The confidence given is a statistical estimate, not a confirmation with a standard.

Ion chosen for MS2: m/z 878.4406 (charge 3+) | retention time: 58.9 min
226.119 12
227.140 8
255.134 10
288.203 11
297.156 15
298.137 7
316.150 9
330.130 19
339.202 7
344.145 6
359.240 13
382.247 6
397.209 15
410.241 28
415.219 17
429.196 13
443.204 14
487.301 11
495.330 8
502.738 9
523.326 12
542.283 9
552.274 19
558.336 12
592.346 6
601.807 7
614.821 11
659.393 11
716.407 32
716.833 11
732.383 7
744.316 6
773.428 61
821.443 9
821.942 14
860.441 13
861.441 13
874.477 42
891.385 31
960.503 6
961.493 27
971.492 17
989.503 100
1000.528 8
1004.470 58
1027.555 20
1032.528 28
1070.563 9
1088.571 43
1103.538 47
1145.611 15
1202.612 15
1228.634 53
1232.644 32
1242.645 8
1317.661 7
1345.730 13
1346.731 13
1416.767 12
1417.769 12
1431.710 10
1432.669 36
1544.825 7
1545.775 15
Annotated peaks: 288.203 = y2 +IR, 359.240 = y3 +A, 487.301 = y4 +Q, 558.336 = y5 +A, 716.407 = y7 +GT, 773.428 = y8 +G, 874.477 = y9 +T, 989.503 = y10 +D, 1088.571 = y11 +V, 1431.710 = y14 +DDL, 744.316 = b8, 891.385 = b9 +F, 1004.470 = b10 +I, 502.738 = b10++, 1103.538 = b11 +V, 552.274 = b11++, 1202.612 = b12 +V, 601.807 = b12++, 1432.669 = b14 +DD, 716.833 = b14++, 971.492 = y10-H2O, 1070.563 = y11-H2O, 298.137 = internal VDT-H2O, 316.150 = internal VDT, 330.130 = internal VDD, 344.145 = internal DDL, 429.196 = internal VVDD
First choice: KAEGDGEGFIVVDDLVDTGGTAQAIR, high
Mass error: +0.7 ppm; Bond coverage: 15 of 25; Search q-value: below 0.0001; Order taken from the database: K1-G8, G20-T21, I25-R26

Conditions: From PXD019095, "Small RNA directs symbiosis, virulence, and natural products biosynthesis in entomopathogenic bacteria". The material is from Photorhabdus laumondii. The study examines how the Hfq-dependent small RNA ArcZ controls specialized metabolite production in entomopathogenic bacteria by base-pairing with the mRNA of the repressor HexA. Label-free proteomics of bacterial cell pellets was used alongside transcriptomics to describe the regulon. Cell pellets lysed in deoxycholate buffer, reduced with TCEP, alkylated with chloroacetamide, trypsin digested, desalted on C18 spin columns; nanoLC C18 30 min gradient on Q Exactive Plus, label-free quantification. Protease for the digest: trypsin.